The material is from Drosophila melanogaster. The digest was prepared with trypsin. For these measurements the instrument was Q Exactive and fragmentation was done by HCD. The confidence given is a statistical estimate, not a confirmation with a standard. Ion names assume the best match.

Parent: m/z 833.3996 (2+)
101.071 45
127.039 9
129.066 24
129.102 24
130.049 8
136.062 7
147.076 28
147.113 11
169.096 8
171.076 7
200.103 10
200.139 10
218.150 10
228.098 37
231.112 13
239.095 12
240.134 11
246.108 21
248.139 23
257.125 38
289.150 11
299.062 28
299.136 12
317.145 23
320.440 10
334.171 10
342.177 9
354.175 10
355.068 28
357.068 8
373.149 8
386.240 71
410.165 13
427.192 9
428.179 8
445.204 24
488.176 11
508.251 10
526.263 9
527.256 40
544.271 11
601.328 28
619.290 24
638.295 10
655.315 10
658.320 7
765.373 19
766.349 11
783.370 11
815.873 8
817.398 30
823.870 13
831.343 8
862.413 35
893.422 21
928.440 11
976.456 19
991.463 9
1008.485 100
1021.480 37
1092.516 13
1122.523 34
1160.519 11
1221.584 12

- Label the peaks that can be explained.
  147.076 [y1], 527.256 [y5], 655.315 [y6], 783.370 [y7], 1008.485 [y9], 1122.523 [y10], 246.108 [b3], 317.145 [b4], 445.204 [b5], 544.271 [b6], 658.320 [b7], 129.066 [y1-18], 130.049 [y1-17], 638.295 [y6-17], 766.349 [y7-17], 893.422 [y8-18], 991.463 [y9-17], 171.076 [b2-18], 228.098 [b3-18], 299.136 [b4-18], 427.192 [b5-18], 428.179 [b5-17], 526.263 [b6-18], 289.150 [a4], 200.103 [AQ internal], 257.125 [QQ internal], 342.177 [QVN internal], 354.175 [PQQ internal], 619.290 [PQQQH internal], 101.071 [immonium Q]

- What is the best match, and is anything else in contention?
  1) STGAQVNPQQQHSGVQ (prob. 99%)

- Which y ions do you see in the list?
  y1, y5, y6, y7, y9 and y10.

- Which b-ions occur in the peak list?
  b3, b4, b5, b6 and b7.

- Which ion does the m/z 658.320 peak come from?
  mz=658.320; ion=b7; description=the first 7 residues (STGAQVN), charge 1+